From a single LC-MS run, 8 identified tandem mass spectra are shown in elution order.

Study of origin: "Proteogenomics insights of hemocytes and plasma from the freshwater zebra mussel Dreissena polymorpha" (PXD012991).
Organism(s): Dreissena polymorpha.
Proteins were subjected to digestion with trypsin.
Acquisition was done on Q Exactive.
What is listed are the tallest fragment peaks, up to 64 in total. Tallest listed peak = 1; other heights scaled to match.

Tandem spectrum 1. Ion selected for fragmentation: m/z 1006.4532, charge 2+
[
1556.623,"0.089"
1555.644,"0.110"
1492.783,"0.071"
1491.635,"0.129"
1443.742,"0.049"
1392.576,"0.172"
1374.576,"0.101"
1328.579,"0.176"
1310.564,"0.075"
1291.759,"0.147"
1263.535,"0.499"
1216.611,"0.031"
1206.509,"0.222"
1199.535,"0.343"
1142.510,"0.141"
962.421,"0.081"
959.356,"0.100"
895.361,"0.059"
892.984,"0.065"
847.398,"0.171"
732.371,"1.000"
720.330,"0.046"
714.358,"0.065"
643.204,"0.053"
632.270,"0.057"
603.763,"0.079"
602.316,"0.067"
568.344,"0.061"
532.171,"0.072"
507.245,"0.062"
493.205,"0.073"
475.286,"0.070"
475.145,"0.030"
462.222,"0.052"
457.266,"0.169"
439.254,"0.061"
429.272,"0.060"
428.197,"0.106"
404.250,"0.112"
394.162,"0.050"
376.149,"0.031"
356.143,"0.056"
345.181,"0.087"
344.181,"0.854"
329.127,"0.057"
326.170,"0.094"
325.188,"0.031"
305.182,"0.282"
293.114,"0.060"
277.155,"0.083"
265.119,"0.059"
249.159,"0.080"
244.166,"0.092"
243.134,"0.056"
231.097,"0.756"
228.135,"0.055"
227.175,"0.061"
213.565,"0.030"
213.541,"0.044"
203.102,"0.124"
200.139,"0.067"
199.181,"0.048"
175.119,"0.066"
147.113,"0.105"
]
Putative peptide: TELLYEGPM(ox)DDPC(cam)AVGTK
Assignment confidence: 99%
Next best: n/a
Annotation:
y1 147.113
y3 305.182
y4 404.250
y5 475.286
y7 732.371
y8 847.398
y9 962.421
y11 1206.509
y11^2 603.763
y12 1263.535
y12^2 632.270
y13 1392.576
y14 1555.644
b2 231.097
b3 344.181
b4 457.266
y7-H2O 714.358
y11-CH4SO 1142.510
y12-CH4SO 1199.535
y13-CH4SO 1328.579
y13-H2O 1374.576
y14-CH4SO 1491.635
b3-H2O 326.170
b4-H2O 439.254
b5-H2O 602.316
a2 203.102
a4 429.272
int. LL-CO 199.181
int. LL 227.175
int. AVG 228.135
int. EL 243.134
int. LY-CO 249.159
int. YE-CO 265.119
int. LY 277.155
int. YE 293.114
int. PC(cam)A 329.127
int. PC(cam)AV 428.197
int. PM(ox)DD 475.145

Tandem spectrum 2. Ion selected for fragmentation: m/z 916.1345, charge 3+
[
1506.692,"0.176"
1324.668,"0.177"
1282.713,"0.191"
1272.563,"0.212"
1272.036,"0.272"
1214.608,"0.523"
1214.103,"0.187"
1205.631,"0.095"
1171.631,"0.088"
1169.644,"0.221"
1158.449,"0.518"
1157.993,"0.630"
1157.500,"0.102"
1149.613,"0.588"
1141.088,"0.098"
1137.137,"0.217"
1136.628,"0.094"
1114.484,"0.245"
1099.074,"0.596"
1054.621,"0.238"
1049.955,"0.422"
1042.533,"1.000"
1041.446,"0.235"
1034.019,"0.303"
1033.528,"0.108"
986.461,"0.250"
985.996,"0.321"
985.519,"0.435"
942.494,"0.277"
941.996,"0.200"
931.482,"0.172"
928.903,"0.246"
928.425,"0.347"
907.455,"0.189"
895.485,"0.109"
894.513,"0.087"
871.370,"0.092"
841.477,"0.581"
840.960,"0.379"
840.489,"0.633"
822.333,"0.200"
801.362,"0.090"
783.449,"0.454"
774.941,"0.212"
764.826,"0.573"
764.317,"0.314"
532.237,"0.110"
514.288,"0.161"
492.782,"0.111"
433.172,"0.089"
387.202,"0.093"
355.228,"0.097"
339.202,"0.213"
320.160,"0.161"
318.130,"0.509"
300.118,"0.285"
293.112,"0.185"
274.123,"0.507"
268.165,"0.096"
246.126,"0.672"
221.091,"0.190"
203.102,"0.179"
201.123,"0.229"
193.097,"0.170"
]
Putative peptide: VGYETINSSDDQILKQDMPPALRR
Assignment confidence: 90%
Next best: n/a
Annotation:
y6^2 355.228
y7 840.489
y13^2 783.449
y14^2 840.960
y16^2 941.996
y17^2 985.519
y18^2 1042.533
y19^2 1099.074
y20^2 1149.613
y21^2 1214.103
b3 320.160
y13-NH3^2 774.941
y18-H2O^2 1033.528
y18-NH3^2 1034.019
y20-NH3^2 1141.088
b5-H2O 532.237
y16^2 iso1 942.494
y21^2 iso1 1214.608

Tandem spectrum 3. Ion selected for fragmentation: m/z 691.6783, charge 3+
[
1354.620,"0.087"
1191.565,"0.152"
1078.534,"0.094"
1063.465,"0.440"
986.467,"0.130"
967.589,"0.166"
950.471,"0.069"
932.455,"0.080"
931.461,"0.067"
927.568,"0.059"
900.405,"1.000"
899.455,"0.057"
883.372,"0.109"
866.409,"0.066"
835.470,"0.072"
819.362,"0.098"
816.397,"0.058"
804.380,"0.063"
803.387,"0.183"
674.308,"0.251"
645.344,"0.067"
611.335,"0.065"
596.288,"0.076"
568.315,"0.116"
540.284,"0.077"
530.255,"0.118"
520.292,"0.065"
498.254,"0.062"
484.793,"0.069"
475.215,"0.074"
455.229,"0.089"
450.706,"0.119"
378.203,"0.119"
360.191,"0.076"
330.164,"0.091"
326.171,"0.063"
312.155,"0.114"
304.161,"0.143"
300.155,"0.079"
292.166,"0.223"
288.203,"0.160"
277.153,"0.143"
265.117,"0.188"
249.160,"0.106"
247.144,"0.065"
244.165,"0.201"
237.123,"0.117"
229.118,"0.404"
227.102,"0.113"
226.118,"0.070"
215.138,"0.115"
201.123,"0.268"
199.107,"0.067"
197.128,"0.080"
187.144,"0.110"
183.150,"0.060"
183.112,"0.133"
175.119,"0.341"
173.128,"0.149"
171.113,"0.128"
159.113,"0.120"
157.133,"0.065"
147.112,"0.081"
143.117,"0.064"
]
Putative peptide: LDITYLYKYPEGSPEER
Assignment confidence: 99%
Next best: n/a
Annotation:
y1 175.119
y2 304.161
y4 530.255
y6 674.308
y8 900.405
y8^2 450.706
y9 1063.465
y10 1191.565
y10^2 596.288
y11 1354.620
y14^2 866.409
b2 229.118
y8-NH3 883.372
a2 201.123
int. IT-CO 187.144
int. IT-H2O 197.128
int. PE-CO 199.107
int. IT 215.138
int. PE 227.102
int. TY-CO 237.123
int. YL-CO 249.160
int. TY 265.117
int. YL 277.153
int. YK 292.166
int. DIT-H2O 312.155
int. DIT 330.164
int. ITY-H2O 360.191
int. ITY 378.203
int. YKY 455.229
int. YLYK 568.315

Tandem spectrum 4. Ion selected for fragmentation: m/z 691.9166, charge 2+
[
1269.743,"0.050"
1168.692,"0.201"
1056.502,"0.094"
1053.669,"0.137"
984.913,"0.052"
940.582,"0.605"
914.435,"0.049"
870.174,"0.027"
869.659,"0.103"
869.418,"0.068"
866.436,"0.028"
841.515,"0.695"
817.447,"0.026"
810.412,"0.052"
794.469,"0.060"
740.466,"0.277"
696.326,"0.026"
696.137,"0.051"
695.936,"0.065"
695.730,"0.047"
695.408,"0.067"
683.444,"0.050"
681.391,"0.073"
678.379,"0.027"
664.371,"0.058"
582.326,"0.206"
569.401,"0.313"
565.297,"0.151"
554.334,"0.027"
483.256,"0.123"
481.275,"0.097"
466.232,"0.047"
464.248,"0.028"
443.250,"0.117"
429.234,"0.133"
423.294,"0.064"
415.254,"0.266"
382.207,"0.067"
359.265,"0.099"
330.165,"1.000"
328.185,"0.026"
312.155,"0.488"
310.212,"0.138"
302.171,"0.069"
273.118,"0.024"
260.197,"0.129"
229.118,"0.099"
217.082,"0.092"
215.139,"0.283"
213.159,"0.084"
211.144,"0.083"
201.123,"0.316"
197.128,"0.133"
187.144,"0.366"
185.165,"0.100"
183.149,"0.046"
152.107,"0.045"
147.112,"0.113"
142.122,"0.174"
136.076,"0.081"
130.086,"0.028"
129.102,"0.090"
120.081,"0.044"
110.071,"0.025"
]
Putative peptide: ITDIVTGNPLVIK
Assignment confidence: 99%
Next best: n/a
Annotation:
y1 147.112
y2 260.197
y3 359.265
y5 569.401
y6 683.444
y7 740.466
y8 841.515
y9 940.582
y10 1053.669
y11 1168.692
y12 1269.743
b2 215.139
b3 330.165
b4 443.250
y1-H2O 129.102
y1-NH3 130.086
b2-H2O 197.128
b3-H2O 312.155
a2 187.144
a3 302.171
a4 415.254
int. PL-CO 183.149
int. IV-CO 185.165
int. VT 201.123
int. PL 211.144
int. IV 213.159
int. TD 217.082
int. DI 229.118
int. TGN 273.118
int. PLV 310.212
int. DIV 328.185
int. GNPL 382.207
int. PLVI 423.294
int. TDIV 429.234

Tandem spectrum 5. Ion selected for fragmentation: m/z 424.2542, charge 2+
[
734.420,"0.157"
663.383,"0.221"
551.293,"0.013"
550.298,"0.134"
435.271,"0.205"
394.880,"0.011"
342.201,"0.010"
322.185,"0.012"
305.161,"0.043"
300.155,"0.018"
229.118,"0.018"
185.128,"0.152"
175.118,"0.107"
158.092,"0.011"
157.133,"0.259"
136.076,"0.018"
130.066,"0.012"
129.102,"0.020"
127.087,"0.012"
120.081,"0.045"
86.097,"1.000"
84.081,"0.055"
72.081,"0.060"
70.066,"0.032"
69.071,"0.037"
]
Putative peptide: IALDLFR
Assignment confidence: 95%
Next best: n/a
Annotation:
y1 175.118
y2 322.185
y3 435.271
y4 550.298
y5 663.383
y6 734.420
b2 185.128
y1-NH3 158.092
y2-NH3 305.161
a2 157.133
int. LD 229.118
int. ALD 300.155
int. LDL 342.201
L/I immonium 86.097
F immonium 120.081

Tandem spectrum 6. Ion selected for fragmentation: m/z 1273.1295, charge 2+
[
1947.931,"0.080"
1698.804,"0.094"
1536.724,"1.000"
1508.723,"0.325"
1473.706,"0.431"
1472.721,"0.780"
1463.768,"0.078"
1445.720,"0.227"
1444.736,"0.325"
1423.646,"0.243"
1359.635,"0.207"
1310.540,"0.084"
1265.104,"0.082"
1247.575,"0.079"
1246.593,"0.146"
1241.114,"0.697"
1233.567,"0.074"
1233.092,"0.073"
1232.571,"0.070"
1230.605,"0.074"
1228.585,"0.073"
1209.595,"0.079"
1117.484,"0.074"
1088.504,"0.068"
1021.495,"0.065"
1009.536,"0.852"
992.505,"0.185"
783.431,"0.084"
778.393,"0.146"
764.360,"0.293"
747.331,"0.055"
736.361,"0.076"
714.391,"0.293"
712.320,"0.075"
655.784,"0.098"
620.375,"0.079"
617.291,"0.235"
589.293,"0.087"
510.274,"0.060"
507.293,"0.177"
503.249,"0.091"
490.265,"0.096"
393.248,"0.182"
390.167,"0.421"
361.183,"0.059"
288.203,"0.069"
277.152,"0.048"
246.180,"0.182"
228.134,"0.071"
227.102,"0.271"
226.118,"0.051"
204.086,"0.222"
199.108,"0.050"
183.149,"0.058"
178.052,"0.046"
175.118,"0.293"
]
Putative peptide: RVFIM(ox)DNC(cam)EELIPEYLNFVK
Assignment confidence: 90%
Next best: n/a
Annotation:
y2 246.180
y3 393.248
y4 507.293
y5 620.375
y6 783.431
y8 1009.536
b6 778.393
b10 1310.540
b10^2 655.784
b11 1423.646
b11^2 712.320
b12 1536.724
y4-NH3 490.265
y8-NH3 992.505
b6-CH4SO 714.391
b11-CH4SO 1359.635
b12-CH4SO 1472.721
a12 1508.723
int. PEY 390.167
int. IPEY 503.249
int. PEYLN 617.291
int. PEYLNF 764.360

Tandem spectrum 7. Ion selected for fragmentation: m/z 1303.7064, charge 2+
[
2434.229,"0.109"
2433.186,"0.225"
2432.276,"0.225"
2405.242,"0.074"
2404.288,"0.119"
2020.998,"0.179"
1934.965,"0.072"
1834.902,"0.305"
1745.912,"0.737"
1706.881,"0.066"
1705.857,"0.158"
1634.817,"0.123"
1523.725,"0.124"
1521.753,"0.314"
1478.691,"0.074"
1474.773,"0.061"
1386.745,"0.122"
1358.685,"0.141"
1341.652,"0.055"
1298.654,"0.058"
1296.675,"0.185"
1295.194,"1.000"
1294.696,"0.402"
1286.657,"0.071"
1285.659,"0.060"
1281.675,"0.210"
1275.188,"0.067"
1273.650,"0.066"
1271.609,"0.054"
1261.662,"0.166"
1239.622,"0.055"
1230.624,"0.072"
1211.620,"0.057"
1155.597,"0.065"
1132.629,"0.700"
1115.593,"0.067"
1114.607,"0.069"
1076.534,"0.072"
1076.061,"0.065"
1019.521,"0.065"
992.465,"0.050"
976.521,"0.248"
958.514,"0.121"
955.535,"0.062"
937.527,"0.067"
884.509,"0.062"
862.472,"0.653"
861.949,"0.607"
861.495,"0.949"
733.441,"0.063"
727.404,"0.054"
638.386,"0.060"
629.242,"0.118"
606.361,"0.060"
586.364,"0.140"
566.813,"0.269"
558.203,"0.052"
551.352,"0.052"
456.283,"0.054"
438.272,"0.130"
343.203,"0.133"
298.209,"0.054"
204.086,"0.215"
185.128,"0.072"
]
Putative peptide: AILGTLSVEAIYQDRDQFAQLVR
Assignment confidence: 99%
Next best: n/a
Annotation:
y5 586.364
y6 733.441
y7 861.495
y8 976.521
y9 1132.629
y14^2 861.949
y17^2 1019.521
y18^2 1076.061
y21^2 1211.620
b2 185.128
b3 298.209
b5 456.283
b9 884.509
b10 955.535
b14 1474.773
b16 1745.912
b18 2020.998
b22 2432.276
y8-H2O 958.514
y9-H2O 1114.607
y9-NH3 1115.593
y10-NH3 1230.624
y11-NH3 1358.685
y12-NH3 1521.753
y13-NH3 1634.817
y14-NH3 1705.857
y15-NH3 1834.902
y21-H2O 2404.288
y21-NH3 2405.242
b5-H2O 438.272
b6-H2O 551.352
b7-H2O 638.386
b10-H2O 937.527
parent-H2O^2 1294.696
parent-NH3^2 1295.194

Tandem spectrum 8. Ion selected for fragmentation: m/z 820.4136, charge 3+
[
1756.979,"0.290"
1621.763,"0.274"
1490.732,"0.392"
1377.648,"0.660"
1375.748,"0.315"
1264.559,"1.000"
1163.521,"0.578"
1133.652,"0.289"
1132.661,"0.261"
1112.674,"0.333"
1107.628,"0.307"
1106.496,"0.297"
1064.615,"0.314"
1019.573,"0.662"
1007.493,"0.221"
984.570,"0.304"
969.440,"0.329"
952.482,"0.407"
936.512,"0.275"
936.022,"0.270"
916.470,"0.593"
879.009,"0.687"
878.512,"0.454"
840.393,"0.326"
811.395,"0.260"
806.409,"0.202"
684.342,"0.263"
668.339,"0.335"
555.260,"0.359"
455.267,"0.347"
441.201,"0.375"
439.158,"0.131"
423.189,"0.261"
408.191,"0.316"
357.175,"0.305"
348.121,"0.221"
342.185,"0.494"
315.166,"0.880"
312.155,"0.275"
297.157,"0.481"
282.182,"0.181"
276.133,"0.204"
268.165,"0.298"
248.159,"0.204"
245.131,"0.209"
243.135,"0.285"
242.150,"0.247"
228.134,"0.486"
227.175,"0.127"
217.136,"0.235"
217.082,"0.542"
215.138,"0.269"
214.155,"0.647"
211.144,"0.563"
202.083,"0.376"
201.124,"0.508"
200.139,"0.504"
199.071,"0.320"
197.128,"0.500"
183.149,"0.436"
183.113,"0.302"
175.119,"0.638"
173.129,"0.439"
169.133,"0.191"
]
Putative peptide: LSNLEAPIMLLTGHEGDIFC(cam)TK
Assignment confidence: 99%
Next best: n/a
Annotation:
y2 248.159
y3 408.191
y4 555.260
y5 668.339
y7 840.393
y8 969.440
y9 1106.496
y10 1163.521
y11 1264.559
y12 1377.648
y13 1490.732
y14 1621.763
y14^2 811.395
y16^2 916.470
b2 201.124
b3 315.166
y18-H2O^2 1007.493
b2-H2O 183.113
b3-H2O 297.157
b9-NH3 952.482
a2 173.129
int. API 282.182
int. PIM 342.185
int. NLE 357.175
int. HEGD 439.158
int. PIML 455.267